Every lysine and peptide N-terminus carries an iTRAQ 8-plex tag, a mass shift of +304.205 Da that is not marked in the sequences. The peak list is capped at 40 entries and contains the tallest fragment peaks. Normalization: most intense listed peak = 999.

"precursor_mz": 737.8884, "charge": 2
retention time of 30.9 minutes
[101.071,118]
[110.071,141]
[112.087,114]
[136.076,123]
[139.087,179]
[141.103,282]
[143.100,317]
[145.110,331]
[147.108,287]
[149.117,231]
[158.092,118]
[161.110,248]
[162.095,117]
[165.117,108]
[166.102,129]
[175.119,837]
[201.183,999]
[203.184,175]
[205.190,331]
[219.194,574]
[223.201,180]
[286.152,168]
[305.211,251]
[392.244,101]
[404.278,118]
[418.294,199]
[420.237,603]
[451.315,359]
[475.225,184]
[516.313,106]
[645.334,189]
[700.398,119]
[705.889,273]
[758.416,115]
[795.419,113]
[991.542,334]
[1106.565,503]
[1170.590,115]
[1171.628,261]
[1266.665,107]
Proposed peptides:
1. DM(+15.99)IMQFITR | 85%
2. another sequence or form | 15%
Mods: oxidation on M2; Theoretical neutral mass: 1473.7627 Da; Error: -0.3 ppm; Share of listed intensity explained: 28%; Cleavages seen: 3 of 8; Observed mass: 1473.762 Da; Residues whose order the peaks leave open: M2-I3, M4-T8
Assigned peaks: 101.071 Imm-Q, 112.087 Imm-R-NH3, 158.092 y1-NH3, 175.119 y1, 305.211 tag ion, 392.244 a1, 420.237 b1, 705.889 precursor-CH4SO++, 795.419 y6, 991.542 y8-CH4SO

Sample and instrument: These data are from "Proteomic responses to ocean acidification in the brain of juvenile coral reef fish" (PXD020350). The sample material stems from Acanthochromis polyacanthus. Sample conditions: material: whole brain; time: juvenile, 5 weeks old; extract: protein, tryptic peptides, SCX fractionated; mixed channels: control and elevated CO2 (short-term, long-term, inter-generational) for sensitive and tolerant parental phenotypes. The protease here was trypsin. Acquired on Q Exactive HF.